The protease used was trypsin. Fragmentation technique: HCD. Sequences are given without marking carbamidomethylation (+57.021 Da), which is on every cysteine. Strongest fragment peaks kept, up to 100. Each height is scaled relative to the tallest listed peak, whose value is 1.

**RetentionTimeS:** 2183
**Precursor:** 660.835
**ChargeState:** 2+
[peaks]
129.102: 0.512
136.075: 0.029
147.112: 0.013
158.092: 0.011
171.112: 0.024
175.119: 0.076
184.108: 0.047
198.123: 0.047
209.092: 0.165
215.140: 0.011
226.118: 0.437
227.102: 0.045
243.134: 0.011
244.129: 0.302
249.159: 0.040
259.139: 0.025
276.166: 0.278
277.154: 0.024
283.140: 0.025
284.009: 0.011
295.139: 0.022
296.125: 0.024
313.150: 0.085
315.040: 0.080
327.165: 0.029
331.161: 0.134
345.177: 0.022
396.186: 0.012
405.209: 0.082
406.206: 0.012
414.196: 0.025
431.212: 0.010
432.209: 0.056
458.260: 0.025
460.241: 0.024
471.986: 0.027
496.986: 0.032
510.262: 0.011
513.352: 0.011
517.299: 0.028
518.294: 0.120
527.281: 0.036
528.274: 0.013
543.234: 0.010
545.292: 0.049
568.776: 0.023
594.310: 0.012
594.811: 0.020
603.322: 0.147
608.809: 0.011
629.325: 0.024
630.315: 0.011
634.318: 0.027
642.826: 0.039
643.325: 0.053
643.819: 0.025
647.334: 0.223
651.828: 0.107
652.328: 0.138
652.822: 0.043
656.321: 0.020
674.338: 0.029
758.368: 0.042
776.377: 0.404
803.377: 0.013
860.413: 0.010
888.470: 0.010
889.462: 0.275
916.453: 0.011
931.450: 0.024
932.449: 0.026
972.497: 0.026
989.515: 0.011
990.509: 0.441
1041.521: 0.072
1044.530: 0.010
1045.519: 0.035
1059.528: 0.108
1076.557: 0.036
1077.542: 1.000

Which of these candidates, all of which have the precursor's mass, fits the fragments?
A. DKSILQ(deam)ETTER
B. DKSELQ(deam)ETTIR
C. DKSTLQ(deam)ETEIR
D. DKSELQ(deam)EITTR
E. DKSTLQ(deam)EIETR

Answer: E
Matched ions (b and y): 8 for A, 6 for B, 14 for C, 8 for D and 17 for E.

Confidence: 99%
Labelled peaks:
175.119  y(1)
276.166  y(2)
405.209  y(3)
518.294  y(4)
647.334  y(5)
776.377  y(6)
889.462  y(7)
990.509  y(8)
1077.542  y(9)
603.322  y(10)++
244.129  b(2)
331.161  b(3)
432.209  b(4)
545.292  b(5)
674.338  b(6)
803.377  b(7)
916.453  b(8)
158.092  y(1)-NH3
259.139  y(2)-NH3
629.325  y(5)-H2O
758.368  y(6)-H2O
972.497  y(8)-H2O
1059.528  y(9)-H2O
594.811  y(10)-NH3++
226.118  b(2)-H2O
227.102  b(2)-NH3
313.150  b(3)-H2O
414.196  b(4)-H2O
527.281  b(5)-H2O
656.321  b(6)-H2O
517.299  a(5)
888.470  a(8)
651.828  precursor-H2O++
652.328  precursor-NH3++
215.140  int(TL)
243.134  int(LQ(deam))
431.212  int(STLQ(deam))